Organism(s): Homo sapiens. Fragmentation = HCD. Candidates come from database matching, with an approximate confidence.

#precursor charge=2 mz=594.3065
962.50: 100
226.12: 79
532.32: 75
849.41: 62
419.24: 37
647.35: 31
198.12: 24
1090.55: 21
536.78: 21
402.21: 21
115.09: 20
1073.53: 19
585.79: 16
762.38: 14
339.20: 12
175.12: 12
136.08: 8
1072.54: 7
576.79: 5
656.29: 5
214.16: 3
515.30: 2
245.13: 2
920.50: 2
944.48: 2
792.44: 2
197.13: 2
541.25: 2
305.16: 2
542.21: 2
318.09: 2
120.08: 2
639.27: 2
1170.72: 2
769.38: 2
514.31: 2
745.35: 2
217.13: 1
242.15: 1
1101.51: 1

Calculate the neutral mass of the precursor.
That works out to 1186.598 Da: (m/z − 1.00728) × 2.

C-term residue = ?
R, that is, arginine.

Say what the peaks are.
175.12 is y1 +R, 419.24 is y3 +PF, 532.32 is y4 +I, 647.35 is y5 +D, 762.38 is y6 +D, 849.41 is y7 +S, 962.50 is y8 +L, 1090.55 is y9 +Q, 226.12 is b2 +PQ, 339.20 is b3 +L, 656.29 is b6 +SDD, 769.38 is b7 +I, 305.16 is y2-NH3, 402.21 is y3-NH3, 514.31 is y4-H2O, 515.30 is y4-NH3, 745.35 is y6-NH3, 944.48 is y8-H2O, 1072.54 is y9-H2O, 1073.53 is y9-NH3, 536.78 is y9-H2O 2+, 639.27 is b6-NH3, 198.12 is a2, 585.79 is parent-NH3 2+, 214.16 is int(QL-CO), 217.13 is int(PF-CO), 242.15 is int(QL), 245.13 is int(PF), 318.09 is int(SDD), 120.08 is imm. F

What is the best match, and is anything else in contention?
{"PQLSDDIPFR": 0.99}

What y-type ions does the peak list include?
y1, y3, y4, y5, y6, y7, y8 and y9.

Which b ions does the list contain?
b2, b3, b6 and b7.